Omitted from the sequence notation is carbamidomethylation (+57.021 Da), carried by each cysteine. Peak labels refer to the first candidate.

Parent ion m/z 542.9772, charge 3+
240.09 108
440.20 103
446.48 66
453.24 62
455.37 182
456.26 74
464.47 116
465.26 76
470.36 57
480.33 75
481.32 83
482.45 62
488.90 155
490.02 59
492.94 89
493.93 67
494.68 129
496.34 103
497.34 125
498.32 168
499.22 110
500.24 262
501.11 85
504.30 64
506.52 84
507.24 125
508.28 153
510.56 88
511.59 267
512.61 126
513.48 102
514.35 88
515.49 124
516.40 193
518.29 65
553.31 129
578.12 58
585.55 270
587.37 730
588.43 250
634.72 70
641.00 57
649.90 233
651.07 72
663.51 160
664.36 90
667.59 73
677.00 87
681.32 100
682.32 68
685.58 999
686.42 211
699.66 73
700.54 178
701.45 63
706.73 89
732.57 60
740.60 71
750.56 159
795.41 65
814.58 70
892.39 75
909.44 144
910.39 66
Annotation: 685.58 -> y(12)^2+; 587.37 -> y(5); 585.55 -> y(10)^2+; 500.24 -> y(13)^3+; 588.43 -> y(5) isotope; 649.90 -> y(11)^2+; 516.40 -> y(4); 455.37 -> b(8)-H2O^2+; 700.54 -> y(6); 498.32 -> y(4)-H2O; 553.31 -> b(5)-H2O; 464.47 -> b(8)^2+; 240.09 -> b(2)-H2O; 440.20 -> b(4)-H2O; 681.32 -> b(6)-H2O; 814.58 -> y(7); 795.41 -> b(7)-H2O; 701.45 -> y(6) isotope
First choice: EKAELQNNIAQLKK (confidence 99%)
PTMs: none; Elemental formula: C70H123N21O23; Error: -0.2 ppm; Explained intensity: 49%; Protein's organism: Trypanosoma cruzi; Observed mass: 1625.910 Da

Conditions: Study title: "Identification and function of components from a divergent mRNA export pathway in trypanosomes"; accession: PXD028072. Organism(s): Trypanosoma cruzi Dm28c. Conditions of this sample: strain: Dm28c; genotype: wild type. Enzyme: trypsin. Measured on LTQ Orbitrap XL ETD. Fragment tolerance: 0.5 m/z.